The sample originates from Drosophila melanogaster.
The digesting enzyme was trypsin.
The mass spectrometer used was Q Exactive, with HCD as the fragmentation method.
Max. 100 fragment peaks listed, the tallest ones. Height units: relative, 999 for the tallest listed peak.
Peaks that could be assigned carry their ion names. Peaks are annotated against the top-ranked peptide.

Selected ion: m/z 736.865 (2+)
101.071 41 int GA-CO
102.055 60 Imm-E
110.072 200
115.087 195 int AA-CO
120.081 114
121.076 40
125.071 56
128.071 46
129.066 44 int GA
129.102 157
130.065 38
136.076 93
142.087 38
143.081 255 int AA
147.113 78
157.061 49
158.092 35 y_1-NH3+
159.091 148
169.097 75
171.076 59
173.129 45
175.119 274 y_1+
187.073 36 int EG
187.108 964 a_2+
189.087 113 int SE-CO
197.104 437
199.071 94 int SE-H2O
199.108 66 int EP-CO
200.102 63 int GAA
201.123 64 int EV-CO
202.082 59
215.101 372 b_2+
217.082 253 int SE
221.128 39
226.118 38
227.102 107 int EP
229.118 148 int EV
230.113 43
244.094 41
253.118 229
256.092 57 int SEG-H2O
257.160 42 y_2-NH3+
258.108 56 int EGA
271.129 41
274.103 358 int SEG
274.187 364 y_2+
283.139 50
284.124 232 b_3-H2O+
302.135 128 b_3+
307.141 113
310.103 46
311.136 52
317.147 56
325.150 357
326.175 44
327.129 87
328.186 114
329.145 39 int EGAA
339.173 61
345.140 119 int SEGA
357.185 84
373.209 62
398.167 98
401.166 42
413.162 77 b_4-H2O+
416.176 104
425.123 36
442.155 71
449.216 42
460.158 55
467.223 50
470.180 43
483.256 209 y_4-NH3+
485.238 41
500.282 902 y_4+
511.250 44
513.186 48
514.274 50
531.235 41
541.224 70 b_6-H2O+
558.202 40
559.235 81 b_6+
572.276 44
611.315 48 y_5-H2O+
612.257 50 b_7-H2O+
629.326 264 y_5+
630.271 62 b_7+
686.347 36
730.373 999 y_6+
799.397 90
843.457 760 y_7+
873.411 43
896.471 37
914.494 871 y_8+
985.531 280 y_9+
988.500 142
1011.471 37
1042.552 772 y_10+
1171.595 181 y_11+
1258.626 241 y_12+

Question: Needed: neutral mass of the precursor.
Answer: The neutral mass is 1471.715 Da, from (m/z − 1.00728) × 2.

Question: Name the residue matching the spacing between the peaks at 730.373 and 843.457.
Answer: Observed 113.084, residue mass 113.084, matched to leucine or isoleucine (L/I).

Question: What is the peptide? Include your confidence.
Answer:
#1 DVSEGAALTEPEVR, probability 0.99

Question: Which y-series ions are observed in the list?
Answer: y1, y2, y4, y5, y6, y7, y8, y9, y10, y11 and y12.

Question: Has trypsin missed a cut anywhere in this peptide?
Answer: None present.